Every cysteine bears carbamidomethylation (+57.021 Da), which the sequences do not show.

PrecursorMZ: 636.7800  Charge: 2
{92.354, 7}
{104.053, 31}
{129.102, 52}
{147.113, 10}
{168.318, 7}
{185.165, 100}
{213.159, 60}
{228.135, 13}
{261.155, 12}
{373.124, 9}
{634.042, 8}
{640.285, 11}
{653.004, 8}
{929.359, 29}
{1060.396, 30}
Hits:
1) LVMCETYDNK (almost certain, 99%)
Modified residues: only the fixed ones
Monoisotopic mass: 1271.5526 Da
Explained intensity: 86%
Backbone bonds with an ion: 5 of 9
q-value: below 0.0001
Measured neutral mass: 1271.545 Da
Order taken from the database: L1-V2, C4-E5, T6-D8
Labelled peaks:
{92.354, 7} unknown
{104.053, 31} Imm-M
{129.102, 52} y1-H2O+
{147.113, 10} y1+
{168.318, 7} unknown
{185.165, 100} a2+
{213.159, 60} b2+
{228.135, 13} unknown
{261.155, 12} y2+
{373.124, 9} unknown
{634.042, 8} unknown
{640.285, 11} y5+
{653.004, 8} unknown
{929.359, 29} y7+
{1060.396, 30} y8+

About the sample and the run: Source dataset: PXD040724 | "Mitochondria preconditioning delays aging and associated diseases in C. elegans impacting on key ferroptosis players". The sample material stems from Caenorhabditis elegans. Digested with trypsin. The peptides were measured on Q Exactive.